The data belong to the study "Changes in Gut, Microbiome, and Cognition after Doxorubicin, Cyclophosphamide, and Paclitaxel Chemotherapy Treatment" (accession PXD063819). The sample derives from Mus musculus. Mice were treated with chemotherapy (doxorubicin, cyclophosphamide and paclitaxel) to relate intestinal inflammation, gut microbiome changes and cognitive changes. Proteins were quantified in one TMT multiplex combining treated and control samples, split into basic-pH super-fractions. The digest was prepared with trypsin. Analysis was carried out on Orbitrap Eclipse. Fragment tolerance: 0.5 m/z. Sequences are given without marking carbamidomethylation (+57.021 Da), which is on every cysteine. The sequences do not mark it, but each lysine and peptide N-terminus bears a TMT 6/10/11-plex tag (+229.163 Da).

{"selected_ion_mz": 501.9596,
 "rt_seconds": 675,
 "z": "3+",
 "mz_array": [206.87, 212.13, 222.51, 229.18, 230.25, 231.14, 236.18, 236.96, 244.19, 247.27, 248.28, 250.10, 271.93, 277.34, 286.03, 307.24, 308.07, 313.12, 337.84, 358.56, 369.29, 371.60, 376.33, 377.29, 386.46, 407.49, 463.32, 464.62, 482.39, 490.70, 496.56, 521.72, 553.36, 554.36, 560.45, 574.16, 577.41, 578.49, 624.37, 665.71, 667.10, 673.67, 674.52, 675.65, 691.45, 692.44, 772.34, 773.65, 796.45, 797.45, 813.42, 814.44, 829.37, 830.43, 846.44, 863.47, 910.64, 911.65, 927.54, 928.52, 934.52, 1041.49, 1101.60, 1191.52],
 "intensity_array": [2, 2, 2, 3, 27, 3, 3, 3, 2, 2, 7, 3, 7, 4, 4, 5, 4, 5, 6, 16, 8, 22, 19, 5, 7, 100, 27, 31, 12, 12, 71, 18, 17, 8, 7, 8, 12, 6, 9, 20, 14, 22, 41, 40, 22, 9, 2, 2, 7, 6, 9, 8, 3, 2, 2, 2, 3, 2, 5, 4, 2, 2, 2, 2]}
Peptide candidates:
1. RLAAGDNNSK, very high
Theoretical neutral mass: 1502.8571 Da
Precursor error: -0.1 ppm
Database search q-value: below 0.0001
From protein: Ras GTPase-activating-like protein IQGAP1 (Iqgap1, Q9JKF1)
Protein's organism: Mus musculus
Precursor neutral mass: 1502.857 Da
Ion assignments:
y1	376.33
y1 M+1	377.29
b1	386.46
b6 2+	407.49
y2	463.32
b7 2+	464.62
b2-NH3	482.39
b8 2+	521.72
b3-NH3	553.36
b3-NH3 M+1	554.36
y3	577.41
y3 M+1	578.49
b4-NH3	624.37
y4	691.45
y4 M+1	692.44
b6	813.42
y6	863.47
b7	927.54
y7	934.52
y9-NH3	1101.60